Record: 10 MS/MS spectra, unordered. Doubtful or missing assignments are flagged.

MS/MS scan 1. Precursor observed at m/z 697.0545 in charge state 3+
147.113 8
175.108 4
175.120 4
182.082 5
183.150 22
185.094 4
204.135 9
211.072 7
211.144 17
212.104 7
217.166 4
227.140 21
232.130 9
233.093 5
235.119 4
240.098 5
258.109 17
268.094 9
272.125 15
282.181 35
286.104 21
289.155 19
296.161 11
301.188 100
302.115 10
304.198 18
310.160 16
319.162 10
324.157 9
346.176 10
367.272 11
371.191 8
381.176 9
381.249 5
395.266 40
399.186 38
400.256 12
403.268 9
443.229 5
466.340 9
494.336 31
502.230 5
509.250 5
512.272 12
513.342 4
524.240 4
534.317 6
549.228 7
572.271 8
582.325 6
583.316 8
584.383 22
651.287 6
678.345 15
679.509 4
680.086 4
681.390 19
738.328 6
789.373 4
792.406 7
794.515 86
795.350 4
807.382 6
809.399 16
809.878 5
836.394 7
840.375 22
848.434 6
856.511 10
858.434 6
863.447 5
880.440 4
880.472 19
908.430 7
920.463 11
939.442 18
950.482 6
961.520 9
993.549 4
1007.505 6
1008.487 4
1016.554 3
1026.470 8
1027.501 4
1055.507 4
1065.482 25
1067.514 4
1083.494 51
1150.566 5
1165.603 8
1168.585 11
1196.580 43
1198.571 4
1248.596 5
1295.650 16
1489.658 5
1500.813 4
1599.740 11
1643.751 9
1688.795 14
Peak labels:
  147.11 y1
  204.14 y2
  301.19 y3
  400.26 y4
  513.34 y5
  584.38 y6
  794.52 y8
  289.16 b2
  346.18 b3
  443.23 b4
  572.27 b5
  840.38 b7
  939.44 b8
  1026.47 b9
  1083.49 b10
  1196.58 b11
  1295.65 b12
  1065.48 b10-H2O
  1055.51 a10
  1168.59 a11
  282.18 internal PLA
  381.25 internal VPLA
  395.27 internal PLAL
  494.34 internal PLALV
Top candidate: (fo)-IFGPEMHVSGIVPLALVPGK - 0.90
Precursor mass error: -1.2 ppm
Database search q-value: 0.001
From protein: ATP citrate synthase (acl2, A0A8S8ZNP2)
Protein positions: 457-476
Order not shown by the fragments: I1-F2, M6-H7, P13-L14

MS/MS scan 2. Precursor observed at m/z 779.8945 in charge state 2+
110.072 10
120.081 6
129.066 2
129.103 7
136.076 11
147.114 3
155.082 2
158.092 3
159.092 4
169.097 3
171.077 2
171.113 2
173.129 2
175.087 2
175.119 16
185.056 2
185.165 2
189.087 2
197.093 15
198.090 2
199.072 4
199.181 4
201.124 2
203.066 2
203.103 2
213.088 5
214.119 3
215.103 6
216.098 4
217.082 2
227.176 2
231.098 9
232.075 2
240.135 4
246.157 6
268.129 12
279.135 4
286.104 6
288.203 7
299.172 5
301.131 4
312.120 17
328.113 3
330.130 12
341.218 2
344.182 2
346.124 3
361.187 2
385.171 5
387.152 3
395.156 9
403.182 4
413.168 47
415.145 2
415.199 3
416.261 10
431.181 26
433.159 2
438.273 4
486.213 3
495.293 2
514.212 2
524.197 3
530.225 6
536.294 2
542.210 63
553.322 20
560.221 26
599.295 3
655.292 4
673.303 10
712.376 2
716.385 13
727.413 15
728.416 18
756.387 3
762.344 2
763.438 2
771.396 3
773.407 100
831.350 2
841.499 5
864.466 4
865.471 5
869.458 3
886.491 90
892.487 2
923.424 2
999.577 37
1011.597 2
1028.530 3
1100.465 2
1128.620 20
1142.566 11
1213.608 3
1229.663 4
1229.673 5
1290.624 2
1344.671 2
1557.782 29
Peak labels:
  175.12 y1
  288.20 y2
  416.26 y3
  553.32 y4
  716.39 y5
  773.41 y6
  886.49 y7
  999.58 y8
  1128.62 y9
  1229.66 y10
  215.10 b2
  330.13 b3
  431.18 b4
  560.22 b5
  673.30 b6
  158.09 y1-NH3
  536.29 y4-NH3
  756.39 y6-NH3
  869.46 y7-NH3
  197.09 b2-H2O
  312.12 b3-H2O
  413.17 b4-H2O
  542.21 b5-H2O
  655.29 b6-H2O
  403.18 a4
  171.11 internal IG
  185.06 internal SD-H2O
  189.09 internal DT-CO
  199.07 internal DT-H2O
  199.18 internal II-CO
  203.07 internal SD
  203.10 internal TE-CO
  213.09 internal TE-H2O
  217.08 internal DT
  227.18 internal II
  231.10 internal TE
  301.13 internal YH
  328.11 internal DTE-H2O
  344.18 internal TEI
  346.12 internal DTE
  433.16 internal SDTE
  486.21 internal GYHQ
  110.07 imm H
  136.08 imm Y
Top candidate: (fo)-VSDTEIIGYHQLR - 0.90
Precursor mass error: -2.7 ppm
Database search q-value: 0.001
Order not shown by the fragments: V1-S2

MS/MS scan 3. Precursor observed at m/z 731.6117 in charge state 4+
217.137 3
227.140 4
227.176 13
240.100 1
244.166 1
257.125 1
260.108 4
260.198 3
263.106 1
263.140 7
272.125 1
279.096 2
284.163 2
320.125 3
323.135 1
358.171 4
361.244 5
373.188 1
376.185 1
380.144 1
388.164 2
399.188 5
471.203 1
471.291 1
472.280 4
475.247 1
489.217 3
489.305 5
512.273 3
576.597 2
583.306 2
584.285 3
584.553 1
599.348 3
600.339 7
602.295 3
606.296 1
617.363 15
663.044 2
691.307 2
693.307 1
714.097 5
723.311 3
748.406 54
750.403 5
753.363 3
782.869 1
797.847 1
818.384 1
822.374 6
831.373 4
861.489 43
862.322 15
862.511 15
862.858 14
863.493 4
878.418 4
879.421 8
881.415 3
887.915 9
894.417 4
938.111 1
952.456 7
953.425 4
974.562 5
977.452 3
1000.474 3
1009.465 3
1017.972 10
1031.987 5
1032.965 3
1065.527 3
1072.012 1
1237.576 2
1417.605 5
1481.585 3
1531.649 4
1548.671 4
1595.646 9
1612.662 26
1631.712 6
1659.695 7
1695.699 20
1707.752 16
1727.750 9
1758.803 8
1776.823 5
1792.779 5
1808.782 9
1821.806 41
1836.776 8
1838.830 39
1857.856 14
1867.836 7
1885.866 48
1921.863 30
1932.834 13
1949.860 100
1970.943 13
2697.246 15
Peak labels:
  260.20 y2
  361.24 y3
  489.31 y4
  617.36 y5
  748.41 y6
  861.49 y7
  974.56 y8
  2697.25 y22
  227.18 b2
  1707.75 b14
  1821.81 b15
  1949.86 b16
  471.29 y4-H2O
  472.28 y4-NH3
  599.35 y5-H2O
  600.34 y5-NH3
  1885.87 b16-CH4SO
  1932.83 b16-NH3
  1921.86 a16
  257.13 internal QQ
  260.11 internal MQ
  279.10 internal YD
  358.17 internal QQT
  373.19 internal IMQ
  388.16 internal MQQ
  489.22 internal MQQT
Top candidate: LLYDTLQNILM(ox)GYDNQIIMQQTLK with a calcium ion in place of two protons (+37.947 Da); the site is not settled - 0.40

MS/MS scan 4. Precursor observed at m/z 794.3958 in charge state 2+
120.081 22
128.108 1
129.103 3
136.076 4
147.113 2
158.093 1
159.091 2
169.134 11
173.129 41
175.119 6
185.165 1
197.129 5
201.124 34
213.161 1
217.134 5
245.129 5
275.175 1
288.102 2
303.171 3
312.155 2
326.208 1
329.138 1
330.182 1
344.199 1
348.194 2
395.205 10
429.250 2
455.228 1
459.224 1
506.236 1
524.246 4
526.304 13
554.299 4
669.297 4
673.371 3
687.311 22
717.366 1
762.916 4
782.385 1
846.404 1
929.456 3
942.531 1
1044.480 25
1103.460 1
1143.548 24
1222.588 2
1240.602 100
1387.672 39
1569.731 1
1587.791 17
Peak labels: none made
Top candidate: none found

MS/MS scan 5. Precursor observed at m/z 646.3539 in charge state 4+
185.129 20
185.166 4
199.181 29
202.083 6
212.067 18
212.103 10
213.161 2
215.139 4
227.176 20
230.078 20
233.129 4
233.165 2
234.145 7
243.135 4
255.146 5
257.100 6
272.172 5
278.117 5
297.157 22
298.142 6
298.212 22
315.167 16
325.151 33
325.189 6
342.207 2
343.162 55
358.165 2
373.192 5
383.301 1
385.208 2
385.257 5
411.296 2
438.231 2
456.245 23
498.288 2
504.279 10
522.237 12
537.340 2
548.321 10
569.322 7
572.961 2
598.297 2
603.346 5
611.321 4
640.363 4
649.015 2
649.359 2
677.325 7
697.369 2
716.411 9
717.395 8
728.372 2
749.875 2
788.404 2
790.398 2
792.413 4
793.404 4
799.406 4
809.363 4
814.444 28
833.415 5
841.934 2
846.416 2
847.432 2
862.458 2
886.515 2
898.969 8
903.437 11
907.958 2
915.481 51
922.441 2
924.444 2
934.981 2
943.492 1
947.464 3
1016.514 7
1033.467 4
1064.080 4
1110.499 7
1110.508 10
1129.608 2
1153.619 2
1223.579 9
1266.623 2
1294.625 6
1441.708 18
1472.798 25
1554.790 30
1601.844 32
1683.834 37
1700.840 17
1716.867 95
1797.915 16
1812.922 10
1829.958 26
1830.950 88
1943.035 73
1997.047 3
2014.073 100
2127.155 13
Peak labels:
  234.15 y2
  504.28 y5
  603.35 y6
  717.40 y7
  814.44 y8
  1472.80 y13
  1601.84 y14
  1716.87 y15
  572.96 y15 3+
  1829.96 y16
  915.48 y16 2+
  1943.04 y17
  2014.07 y18
  2127.16 y19
  1064.08 y19 2+
  230.08 b2
  343.16 b3
  456.25 b4
  640.36 b6
  792.41 y14-H2O 2+
  1812.92 y16-NH3
  1997.05 y18-NH3
  212.07 b2-H2O
  325.15 b3-H2O
  438.23 b4-H2O
  202.08 a2
  315.17 a3
  185.13 internal LA
  199.18 internal LI-CO
  212.10 internal PN
  227.18 internal LI
  298.21 internal ILA
  411.30 internal LILA
Top candidate: (fo)-NSLILAILDEYRPNKPNVGNVSK - 0.80; NS(fo)LILAILDEYRPNKPNVGNVSK - 0.10
Too few site-determining ions to place the modification firmly.
From protein: Biotin carboxylase (SMACR_09567, A0A8S8ZG96)
Protein positions: 973-995

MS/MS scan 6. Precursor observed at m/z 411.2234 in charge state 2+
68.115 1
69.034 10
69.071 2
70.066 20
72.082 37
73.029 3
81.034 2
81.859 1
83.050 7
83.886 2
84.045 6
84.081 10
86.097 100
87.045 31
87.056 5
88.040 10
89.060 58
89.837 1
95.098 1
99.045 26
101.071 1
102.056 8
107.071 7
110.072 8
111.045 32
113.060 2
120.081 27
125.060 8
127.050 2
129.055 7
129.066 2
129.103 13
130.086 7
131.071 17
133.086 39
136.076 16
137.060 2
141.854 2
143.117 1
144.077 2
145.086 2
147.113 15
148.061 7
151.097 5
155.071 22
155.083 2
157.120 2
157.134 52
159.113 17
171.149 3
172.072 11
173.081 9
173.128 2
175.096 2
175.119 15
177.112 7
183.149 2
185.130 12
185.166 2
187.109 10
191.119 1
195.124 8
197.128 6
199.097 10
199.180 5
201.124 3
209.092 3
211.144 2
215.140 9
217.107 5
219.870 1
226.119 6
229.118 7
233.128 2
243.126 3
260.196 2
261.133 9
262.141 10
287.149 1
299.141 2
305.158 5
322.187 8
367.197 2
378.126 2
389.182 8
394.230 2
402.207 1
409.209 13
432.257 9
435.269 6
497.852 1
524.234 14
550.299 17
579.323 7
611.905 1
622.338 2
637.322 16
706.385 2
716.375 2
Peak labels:
  147.11 y1
  262.14 y2
  409.21 y3
  524.23 y4
  637.32 y5
  185.13 b2
  129.10 y1-H2O
  130.09 y1-NH3
  367.20 y6-NH3 2+
  157.13 a2
  84.08 imm K-NH3
  86.10 imm L/I
  88.04 imm D
  120.08 imm F
Top candidate: ALIDFDK - 0.80

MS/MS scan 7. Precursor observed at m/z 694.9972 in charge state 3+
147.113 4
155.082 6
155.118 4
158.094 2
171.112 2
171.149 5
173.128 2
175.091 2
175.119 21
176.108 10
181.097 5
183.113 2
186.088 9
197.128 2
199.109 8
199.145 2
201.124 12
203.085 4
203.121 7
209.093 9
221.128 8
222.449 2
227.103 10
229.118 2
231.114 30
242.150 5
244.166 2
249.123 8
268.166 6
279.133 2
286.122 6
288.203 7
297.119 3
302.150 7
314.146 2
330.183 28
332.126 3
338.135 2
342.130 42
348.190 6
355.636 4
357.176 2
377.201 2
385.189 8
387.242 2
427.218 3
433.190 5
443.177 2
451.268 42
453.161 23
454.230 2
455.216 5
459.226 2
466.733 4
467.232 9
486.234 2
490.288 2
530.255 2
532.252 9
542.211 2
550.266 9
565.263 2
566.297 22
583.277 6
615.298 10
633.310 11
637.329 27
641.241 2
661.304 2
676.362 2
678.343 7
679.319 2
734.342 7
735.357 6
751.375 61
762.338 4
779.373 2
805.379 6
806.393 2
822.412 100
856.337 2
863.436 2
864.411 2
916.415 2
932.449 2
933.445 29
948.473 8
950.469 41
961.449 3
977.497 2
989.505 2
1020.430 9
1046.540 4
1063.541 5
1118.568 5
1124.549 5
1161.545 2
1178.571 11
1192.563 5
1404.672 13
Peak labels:
  175.12 y1
  288.20 y2
  451.27 y3
  566.30 y4
  637.33 y5
  751.38 y6
  822.41 y7
  950.47 y8
  1063.54 y9
  1178.57 y10
  1404.67 y12
  249.12 b2
  348.19 b3
  550.27 b5
  679.32 b6
  1020.43 b9
  158.09 y1-NH3
  734.34 y6-NH3
  805.38 y7-NH3
  932.45 y8-H2O
  933.45 y8-NH3
  466.73 y8-H2O 2+
  467.23 y8-NH3 2+
  1046.54 y9-NH3
  1161.55 y10-NH3
  231.11 b2-H2O
  330.18 b3-H2O
  532.25 b5-H2O
  661.30 b6-H2O
  221.13 a2
  173.13 internal TV-CO
  175.09 internal MA-CO
  183.11 internal TV-H2O
  186.09 internal AN
  199.11 internal T(fo)P-CO
  201.12 internal TV
  203.09 internal MA
  209.09 internal T(fo)P-H2O
  227.10 internal T(fo)P
  229.12 internal DL
  242.15 internal LQ
  302.15 internal VMA
  314.15 internal QAN
  332.13 internal MAT(fo)
  342.13 internal PED
  357.18 internal DLQ
  455.22 internal PEDL
Top candidate: FTVMAT(fo)PEDLQANADYIR - 0.90
Precursor mass error: -1.5 ppm
From protein: Biotin carboxylase (SMACR_09567, A0A8S8ZG96)
Protein positions: 87-104
Order not shown by the fragments: F1-T2, M4-A5, P7-E8

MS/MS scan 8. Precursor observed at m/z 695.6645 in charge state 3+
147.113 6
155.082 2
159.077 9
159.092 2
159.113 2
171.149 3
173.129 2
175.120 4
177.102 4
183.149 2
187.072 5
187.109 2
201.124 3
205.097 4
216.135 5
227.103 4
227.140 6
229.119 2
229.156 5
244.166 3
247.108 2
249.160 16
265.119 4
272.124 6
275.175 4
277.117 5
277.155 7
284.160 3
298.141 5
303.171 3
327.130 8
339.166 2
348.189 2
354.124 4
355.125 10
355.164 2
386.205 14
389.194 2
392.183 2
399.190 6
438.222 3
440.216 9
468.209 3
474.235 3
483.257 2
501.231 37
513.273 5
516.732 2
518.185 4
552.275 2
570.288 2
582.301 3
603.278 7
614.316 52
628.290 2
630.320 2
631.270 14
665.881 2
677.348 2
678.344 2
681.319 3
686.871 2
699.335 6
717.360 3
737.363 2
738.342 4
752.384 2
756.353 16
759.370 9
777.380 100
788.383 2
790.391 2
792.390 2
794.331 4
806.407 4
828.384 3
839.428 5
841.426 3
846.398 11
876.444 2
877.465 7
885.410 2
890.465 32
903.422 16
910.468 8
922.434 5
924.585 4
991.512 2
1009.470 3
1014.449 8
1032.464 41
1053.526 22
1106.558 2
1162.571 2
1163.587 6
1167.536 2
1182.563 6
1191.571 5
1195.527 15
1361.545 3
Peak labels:
  147.11 y1
  386.21 y4
  501.23 y5
  614.32 y6
  777.38 y7
  389.19 y7 2+
  890.47 y8
  1053.53 y9
  1182.56 y10
  187.07 b2
  628.29 b6
  699.34 b7
  756.35 b8
  903.42 b9
  1032.46 b10
  516.73 b10 2+
  1195.53 b11
  201.12 y2-NH3
  759.37 y7-H2O
  681.32 b7-H2O
  738.34 b8-H2O
  885.41 b9-H2O
  1014.45 b10-H2O
  159.08 a2
  1167.54 a11
  177.10 internal GF-CO
  205.10 internal GF
  216.14 internal SK
  227.10 internal PE
  229.12 internal LD
  249.16 internal YL-CO
  277.12 internal FE
  277.16 internal YL
  298.14 internal PEA
  355.13 internal DD(-h2o)AA
  355.16 internal PEAG
  392.18 internal YLD
  440.22 internal YLY
  631.27 internal PEAGFE
Top candidate: DASKPEAGFEYLYLDD(-h2o)AAK - 0.85
Precursor mass error: -1.0 ppm
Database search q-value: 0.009
From protein: Biotin carboxylase (SMACR_09567, A0A8S8ZG96)
Protein positions: 1673-1691
Order not shown by the fragments: D1-A2, S3-E6, D16-A18

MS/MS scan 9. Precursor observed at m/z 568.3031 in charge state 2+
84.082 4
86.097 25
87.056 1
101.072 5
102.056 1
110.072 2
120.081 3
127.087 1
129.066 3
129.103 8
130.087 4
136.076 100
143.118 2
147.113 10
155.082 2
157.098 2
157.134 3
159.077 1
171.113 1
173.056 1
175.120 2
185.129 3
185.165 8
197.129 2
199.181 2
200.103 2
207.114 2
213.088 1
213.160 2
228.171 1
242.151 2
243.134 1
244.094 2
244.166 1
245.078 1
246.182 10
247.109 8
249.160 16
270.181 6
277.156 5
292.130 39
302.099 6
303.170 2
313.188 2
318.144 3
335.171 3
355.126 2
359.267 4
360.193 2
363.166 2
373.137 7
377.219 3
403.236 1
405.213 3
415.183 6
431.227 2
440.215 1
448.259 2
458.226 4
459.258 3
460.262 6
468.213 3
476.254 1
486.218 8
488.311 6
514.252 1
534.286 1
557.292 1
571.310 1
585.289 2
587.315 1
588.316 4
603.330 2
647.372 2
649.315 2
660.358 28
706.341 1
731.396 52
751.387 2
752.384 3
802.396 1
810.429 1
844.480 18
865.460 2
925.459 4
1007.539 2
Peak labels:
  147.11 y1
  246.18 y2
  359.27 y3
  488.31 y4
  603.33 y5
  660.36 y6
  731.40 y7
  844.48 y8
  1007.54 y9
  129.07 b2
  292.13 b3
  405.21 b4
  476.25 b5
  129.10 y1-H2O
  130.09 y1-NH3
  228.17 y2-H2O
  101.07 a2
  377.22 a4
  448.26 a5
  157.13 internal LA-CO
  173.06 internal GD
  185.13 internal LA
  185.17 internal IV-CO
  213.16 internal IV
  242.15 internal LAG
  243.13 internal EI
  244.09 internal AGD
  245.08 internal DE
  249.16 internal YL-CO
  277.16 internal YL
  302.10 internal GDE
  373.14 internal AGDE
  415.18 internal GDEI
  84.08 imm K-NH3
  86.10 imm L/I
  102.06 imm E
  136.08 imm Y
Top candidate: GAYLAGDEIVK - 0.99
Precursor mass error: -0.4 ppm
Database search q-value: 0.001
From protein: Pyruvate carboxylase (SMACR_05967, A0A8S8ZUM7)
Protein positions: 81-91
Order not shown by the fragments: G1-A2

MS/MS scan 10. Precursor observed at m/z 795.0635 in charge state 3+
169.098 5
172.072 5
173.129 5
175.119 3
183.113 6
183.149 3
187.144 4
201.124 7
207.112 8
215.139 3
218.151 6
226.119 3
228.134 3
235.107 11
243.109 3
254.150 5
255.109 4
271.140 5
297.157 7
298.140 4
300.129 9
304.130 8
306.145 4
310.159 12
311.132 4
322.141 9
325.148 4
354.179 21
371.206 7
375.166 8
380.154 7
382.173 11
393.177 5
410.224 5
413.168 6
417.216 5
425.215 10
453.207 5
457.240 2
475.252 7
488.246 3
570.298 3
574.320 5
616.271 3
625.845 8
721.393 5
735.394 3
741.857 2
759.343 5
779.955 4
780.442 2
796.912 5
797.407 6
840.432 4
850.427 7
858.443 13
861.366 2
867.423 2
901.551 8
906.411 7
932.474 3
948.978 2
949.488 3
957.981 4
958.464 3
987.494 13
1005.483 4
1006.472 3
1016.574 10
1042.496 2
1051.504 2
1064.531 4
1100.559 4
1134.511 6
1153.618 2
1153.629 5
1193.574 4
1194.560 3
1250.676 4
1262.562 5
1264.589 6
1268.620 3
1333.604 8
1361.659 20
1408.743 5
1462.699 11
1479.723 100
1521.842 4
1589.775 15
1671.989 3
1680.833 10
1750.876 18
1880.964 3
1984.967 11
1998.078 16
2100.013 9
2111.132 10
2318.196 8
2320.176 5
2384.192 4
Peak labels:
  218.15 y2
  475.25 y4
  574.32 y5
  721.39 y6
  858.44 y7
  987.49 y8
  1100.56 y9
  1479.72 y13
  796.91 y14 2+
  840.43 y15 2+
  1750.88 y16
  1984.97 y18
  243.11 b3
  300.13 b4
  201.12 y2-NH3
  457.24 y4-H2O
  1153.62 y10-H2O
  1268.62 y11-NH3
  1462.70 y13-NH3
  867.42 y16-NH3 2+
  948.98 y17-NH3 2+
  382.17 b5-NH3
  453.21 b6-NH3
  616.27 b7-NH3
  1194.56 b13-H2O
  228.13 internal GVA
  271.14 internal NGV
  304.13 internal YAS-H2O
  306.15 internal AYA
  322.14 internal YAS
  380.15 internal PD(-h2o)NA
  393.18 internal AYAS
  797.41 y14 2+ iso1
  949.49 y17-NH3 2+ iso1
Top candidate: GANGVAYASLPD(-h2o)NAIEHFVEQAK - 0.85
Precursor mass error: +3.5 ppm
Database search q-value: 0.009
From protein: Pyruvate carboxylase (SMACR_05967, A0A8S8ZUM7)
Protein positions: 618-640
Order not shown by the fragments: G1-N3, A6-Y7, P11-A14, E20-Q21, A22-K23

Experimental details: The sample was sourced from Sordaria macrospora. Recorded for this sample: material: mycelium; medium: Sordaria Westergaard's medium with 50 nM biotin and 40 mg/L arginine; time: 4 days growth; treatment: biotin boost 10 µM, 30 min; extract: biotin affinity purification (Strep-Tactin). Enzyme: trypsin. Instrument used: Q Exactive HF. Fragments with a clear isotope pattern were recalculated as singly charged ions.